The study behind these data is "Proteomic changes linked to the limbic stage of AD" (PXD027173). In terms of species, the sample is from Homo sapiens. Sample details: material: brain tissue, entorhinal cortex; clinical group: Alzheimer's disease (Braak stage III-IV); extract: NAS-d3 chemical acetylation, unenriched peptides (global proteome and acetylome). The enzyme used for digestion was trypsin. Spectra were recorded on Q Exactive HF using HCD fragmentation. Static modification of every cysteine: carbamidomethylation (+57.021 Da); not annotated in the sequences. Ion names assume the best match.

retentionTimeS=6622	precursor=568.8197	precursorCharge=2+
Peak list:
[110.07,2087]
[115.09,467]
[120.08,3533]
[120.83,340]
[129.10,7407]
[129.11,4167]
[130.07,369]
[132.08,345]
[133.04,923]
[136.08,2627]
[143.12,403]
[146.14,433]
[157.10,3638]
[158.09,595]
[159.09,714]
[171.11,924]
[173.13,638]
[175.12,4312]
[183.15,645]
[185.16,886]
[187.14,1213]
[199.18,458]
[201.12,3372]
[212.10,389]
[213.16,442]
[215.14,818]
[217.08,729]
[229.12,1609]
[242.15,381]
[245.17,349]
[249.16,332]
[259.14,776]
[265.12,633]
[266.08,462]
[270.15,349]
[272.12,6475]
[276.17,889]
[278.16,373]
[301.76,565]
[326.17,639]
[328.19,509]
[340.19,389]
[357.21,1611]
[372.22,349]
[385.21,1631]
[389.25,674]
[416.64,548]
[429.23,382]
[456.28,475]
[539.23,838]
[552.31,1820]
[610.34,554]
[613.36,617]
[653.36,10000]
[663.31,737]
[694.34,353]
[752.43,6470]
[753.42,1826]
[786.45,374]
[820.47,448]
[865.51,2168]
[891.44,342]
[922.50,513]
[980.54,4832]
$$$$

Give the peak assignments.
653.36 (y5), 129.10 (a2), 272.12 (b3), 752.43 (y6), 980.54 (y8), 175.12 (y1), 157.10 (b2), 201.12 (internal-VT), 136.08 (imm Y), 865.51 (y7), 552.31 (y4), 385.21 (b4), 357.21 (a4), 229.12 (internal-DL), 187.14 (internal-IT-28), 276.17 (y2), 185.16 (internal-LV-28), 215.14 (internal-IT), 259.14 (y2-17), 389.25 (y3), 173.13 (internal-VT-28), 265.12 (internal-TY), 158.09 (y1-17), 328.19 (internal-VDL), 213.16 (internal-LV), 429.23 (internal-DLVT), 372.22 (y3-17)

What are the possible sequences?
1. GVDLVTYITR (confident)

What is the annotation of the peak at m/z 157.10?
That's b2 at m/z 157.10, in other words the first 2 residues (GV), charge 1+.

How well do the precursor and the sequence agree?
Error +1.0 ppm vs. calculated m/z 568.8191.

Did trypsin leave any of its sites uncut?
Zero.

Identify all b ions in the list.
b2, b3 and b4.